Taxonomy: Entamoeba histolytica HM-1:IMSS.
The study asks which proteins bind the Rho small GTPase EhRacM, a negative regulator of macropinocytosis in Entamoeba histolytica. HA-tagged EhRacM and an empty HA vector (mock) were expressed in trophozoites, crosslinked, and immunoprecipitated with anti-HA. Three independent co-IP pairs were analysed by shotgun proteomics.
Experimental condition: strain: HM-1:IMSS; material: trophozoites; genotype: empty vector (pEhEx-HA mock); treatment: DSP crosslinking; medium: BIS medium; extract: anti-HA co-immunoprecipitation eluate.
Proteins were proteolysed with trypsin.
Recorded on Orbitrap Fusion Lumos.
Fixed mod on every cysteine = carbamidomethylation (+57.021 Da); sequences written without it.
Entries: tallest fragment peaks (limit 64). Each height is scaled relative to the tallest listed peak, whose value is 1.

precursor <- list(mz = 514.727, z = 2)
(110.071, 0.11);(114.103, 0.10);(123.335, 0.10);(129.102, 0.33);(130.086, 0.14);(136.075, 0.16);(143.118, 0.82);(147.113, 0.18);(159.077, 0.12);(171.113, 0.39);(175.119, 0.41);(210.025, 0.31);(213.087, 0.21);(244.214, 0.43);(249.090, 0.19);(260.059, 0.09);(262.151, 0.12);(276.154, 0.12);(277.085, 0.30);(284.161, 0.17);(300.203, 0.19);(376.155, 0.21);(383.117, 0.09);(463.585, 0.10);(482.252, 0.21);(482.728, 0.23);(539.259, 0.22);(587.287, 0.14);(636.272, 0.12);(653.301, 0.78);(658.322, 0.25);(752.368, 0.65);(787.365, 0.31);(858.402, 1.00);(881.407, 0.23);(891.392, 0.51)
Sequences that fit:
1. M[Oxidation]EVNNYSR 0.99
Mods: oxidation on M1 | Theoretical neutral mass: 1027.4393 Da | Share of listed intensity explained: 38% | Bond coverage: 6 of 7 | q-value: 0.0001 | Protein: Protein kinase domain containing protein (EHI_118810, C4LYM9) | Location: 636-643 | Taxon: Entamoeba histolytica | Precursor neutral mass: 1027.439 Da | Order not fixed by the main ion series: N5-Y6
Peak annotations:
- y1, 175.119
- y2, 262.151
- y4, 539.259
- y5, 653.301
- y6, 752.368
- y7, 881.407
- b2, 277.085
- b3, 376.155
- y5-NH3, 636.272
- b2-CH4SO, 213.087
- a2, 249.090
- prec-CH4SO^2, 482.728
- imm. Y, 136.075